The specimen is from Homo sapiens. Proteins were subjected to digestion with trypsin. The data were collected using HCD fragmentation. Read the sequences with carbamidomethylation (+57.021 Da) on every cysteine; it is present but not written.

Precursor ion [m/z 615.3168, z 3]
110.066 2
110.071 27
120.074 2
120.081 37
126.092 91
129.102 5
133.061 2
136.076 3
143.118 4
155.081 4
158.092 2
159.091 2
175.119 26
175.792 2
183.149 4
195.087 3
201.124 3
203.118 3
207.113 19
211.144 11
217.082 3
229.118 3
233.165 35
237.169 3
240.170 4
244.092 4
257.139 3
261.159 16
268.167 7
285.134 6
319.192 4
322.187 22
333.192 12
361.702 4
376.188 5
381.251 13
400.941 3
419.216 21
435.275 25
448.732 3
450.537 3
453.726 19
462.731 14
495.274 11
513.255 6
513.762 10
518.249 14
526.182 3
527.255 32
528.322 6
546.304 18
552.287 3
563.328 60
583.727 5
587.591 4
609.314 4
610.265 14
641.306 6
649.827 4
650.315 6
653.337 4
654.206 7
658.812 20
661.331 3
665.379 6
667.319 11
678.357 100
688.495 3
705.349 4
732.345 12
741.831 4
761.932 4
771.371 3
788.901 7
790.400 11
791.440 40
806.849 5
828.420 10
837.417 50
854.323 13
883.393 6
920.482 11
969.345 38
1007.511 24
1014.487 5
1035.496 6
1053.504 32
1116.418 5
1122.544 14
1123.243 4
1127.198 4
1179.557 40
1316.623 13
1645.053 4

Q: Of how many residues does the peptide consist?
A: A total of 15 residues.

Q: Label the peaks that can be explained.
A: 110.071 immonium H, 120.081 immonium F, 143.118 a1, 158.092 y1-17, 175.119 y1, 183.149 internal-PL-28, 195.087 internal-HG, 201.124 internal-ID-28, 211.144 internal-PL, 217.082 internal-SE, 229.118 internal-ID, 233.165 internal-LF-28, 240.170 a2, 244.092 internal-DQ, 257.139 internal-FH-28, 261.159 internal-LF, 268.167 b2, 285.134 internal-FH, 322.187 y2, 333.192 b5^2, 361.702 b6^2, 381.251 b3, 419.216 b7^2, 435.275 y3, 453.726 b8-18^2, 462.731 b8^2, 495.274 internal-PLFH, 518.249 b9-18^2, 527.255 b9^2, 528.322 b4, 546.304 y4-17, 563.328 y4, 609.314 precursor-18^3, 641.306 b11^2, 650.315 y11-17^2, 658.812 y11^2, 661.331 y5-17, 665.379 b5, 667.319 internal-PLFHGD, 678.357 y5, 705.349 b12^2, 732.345 y12^2, 788.901 y13^2, 791.440 y6, 828.420 y14-18^2, 837.417 b7, 920.482 y7, 1007.511 y8, 1035.496 b9-18, 1053.504 b9, 1122.544 y9, 1179.557 y10, 1316.623 y11

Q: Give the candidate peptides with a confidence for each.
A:
  (+42.01)-KPLFHGDSEIDQLFR	high, 99%

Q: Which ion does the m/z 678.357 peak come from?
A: m/z 678.357 is identified as y5, representing the last 5 residues (DQLFR), charge 1+.

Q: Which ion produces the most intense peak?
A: What appears at m/z 678.357 is y5, namely the last 5 residues (DQLFR), charge 1+.

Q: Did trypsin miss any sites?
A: No missed cleavages.

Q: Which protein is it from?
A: Cyclin-dependent kinase 1 (CDK1, P06493), residues 201 to 215.